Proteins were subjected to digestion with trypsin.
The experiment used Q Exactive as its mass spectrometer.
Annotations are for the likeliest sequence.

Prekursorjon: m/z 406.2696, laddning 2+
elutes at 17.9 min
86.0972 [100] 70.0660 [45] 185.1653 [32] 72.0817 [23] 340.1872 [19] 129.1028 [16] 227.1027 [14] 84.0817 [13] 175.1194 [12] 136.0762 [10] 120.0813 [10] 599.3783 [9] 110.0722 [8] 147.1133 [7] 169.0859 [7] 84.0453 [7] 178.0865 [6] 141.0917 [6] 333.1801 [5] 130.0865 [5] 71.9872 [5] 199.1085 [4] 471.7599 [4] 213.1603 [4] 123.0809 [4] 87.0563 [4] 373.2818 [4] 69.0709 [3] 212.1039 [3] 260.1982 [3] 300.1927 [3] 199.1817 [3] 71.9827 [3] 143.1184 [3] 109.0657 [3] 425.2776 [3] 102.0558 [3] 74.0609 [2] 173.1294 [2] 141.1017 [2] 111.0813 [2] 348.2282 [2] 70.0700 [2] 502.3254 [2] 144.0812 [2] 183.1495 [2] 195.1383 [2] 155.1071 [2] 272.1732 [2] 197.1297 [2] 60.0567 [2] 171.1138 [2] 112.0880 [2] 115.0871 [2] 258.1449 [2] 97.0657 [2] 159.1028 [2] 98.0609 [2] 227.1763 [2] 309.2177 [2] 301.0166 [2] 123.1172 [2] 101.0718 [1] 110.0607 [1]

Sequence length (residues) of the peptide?
Residue count: 7.

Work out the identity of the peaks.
{"y1 +K": 147.1133, "y2 +I": 260.1982, "y3 +L": 373.2818, "y4 +E": 502.3254, "y5 +P": 599.3783, "y5^2": 300.1927, "b2 +IV": 213.1603, "y1-18": 129.1028, "y1-17": 130.0865, "a2": 185.1653, "internal VP": 197.1297, "internal PE-28": 199.1085, "internal LI-28": 199.1817, "internal PE": 227.1027, "internal LI": 227.1763, "internal PEL": 340.1872, "imm(P)": 70.0660, "imm(V)": 72.0817, "imm(E-18)": 84.0453, "imm(K-17)": 84.0817, "imm(L/I)": 86.0972, "imm(E)": 102.0558}

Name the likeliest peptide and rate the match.
IVPELIK (confident, 98%)

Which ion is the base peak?
mz=86.0972; ion=imm(L/I); description=the immonium ion of leucine or isoleucine

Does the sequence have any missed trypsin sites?
No.